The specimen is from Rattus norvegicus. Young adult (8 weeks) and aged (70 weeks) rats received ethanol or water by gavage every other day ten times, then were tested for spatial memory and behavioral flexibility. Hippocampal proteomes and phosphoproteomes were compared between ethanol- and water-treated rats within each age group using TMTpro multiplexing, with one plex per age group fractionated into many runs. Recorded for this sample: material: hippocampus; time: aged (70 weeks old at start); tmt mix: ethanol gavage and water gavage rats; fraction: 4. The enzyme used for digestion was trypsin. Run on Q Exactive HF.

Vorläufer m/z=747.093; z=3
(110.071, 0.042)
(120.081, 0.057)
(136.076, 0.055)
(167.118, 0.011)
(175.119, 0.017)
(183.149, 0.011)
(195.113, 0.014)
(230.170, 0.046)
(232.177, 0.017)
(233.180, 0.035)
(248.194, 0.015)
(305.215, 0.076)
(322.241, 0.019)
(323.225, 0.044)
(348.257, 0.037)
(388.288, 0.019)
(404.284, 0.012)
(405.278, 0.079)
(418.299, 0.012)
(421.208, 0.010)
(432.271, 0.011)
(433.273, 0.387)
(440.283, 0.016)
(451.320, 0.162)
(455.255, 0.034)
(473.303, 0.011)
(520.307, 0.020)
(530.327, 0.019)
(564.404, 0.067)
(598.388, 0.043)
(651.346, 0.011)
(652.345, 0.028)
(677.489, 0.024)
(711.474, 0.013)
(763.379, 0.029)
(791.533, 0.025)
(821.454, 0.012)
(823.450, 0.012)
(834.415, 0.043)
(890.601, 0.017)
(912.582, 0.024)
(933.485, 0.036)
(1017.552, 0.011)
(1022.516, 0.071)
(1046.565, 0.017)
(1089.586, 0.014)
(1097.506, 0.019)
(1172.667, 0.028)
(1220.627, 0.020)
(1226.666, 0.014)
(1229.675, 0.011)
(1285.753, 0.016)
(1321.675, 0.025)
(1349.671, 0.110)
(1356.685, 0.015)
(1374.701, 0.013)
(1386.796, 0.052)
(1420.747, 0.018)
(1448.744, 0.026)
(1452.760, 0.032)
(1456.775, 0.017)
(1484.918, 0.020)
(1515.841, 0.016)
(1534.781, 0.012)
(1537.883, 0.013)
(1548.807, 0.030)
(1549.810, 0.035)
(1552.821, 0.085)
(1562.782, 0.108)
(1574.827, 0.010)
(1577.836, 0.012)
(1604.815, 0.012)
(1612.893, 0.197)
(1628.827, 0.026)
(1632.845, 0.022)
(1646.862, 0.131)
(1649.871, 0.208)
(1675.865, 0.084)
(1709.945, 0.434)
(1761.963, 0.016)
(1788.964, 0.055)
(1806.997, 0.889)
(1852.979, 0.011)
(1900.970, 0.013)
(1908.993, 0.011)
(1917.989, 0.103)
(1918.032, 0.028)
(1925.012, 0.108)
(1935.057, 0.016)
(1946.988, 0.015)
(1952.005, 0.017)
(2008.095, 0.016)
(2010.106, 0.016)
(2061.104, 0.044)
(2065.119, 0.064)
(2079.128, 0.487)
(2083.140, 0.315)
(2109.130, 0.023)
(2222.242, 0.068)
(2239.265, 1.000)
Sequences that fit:
1. (+304.21)-QPPPETIMEVNLLK(+304.21) and a sodium ion in place of a proton (+21.982 Da), position not fixed by the fragments 90%
Organism: Rattus norvegicus
Interpreted peaks: 451.320 is y1 | 564.404 is y2 | 677.489 is y3 | 791.533 is y4 | 890.601 is y5 | 1172.667 is y7 | 1285.753 is y8 | 1386.796 is y9 | 1515.841 is y10 | 1612.893 is y11 | 1709.945 is y12 | 1806.997 is y13 | 433.273 is b1 | 530.327 is b2 | 1349.671 is b9 | 1448.744 is b10 | 1562.782 is b11 | 1675.865 is b12 | 1788.964 is b13 | 405.278 is a1 | 1321.675 is a9 | 1420.747 is a10 | 1534.781 is a11 | 2239.265 is prec | 167.118 is internal PP-28 | 195.113 is internal PP | 421.208 is internal PPPE | 305.215 is cleaved tag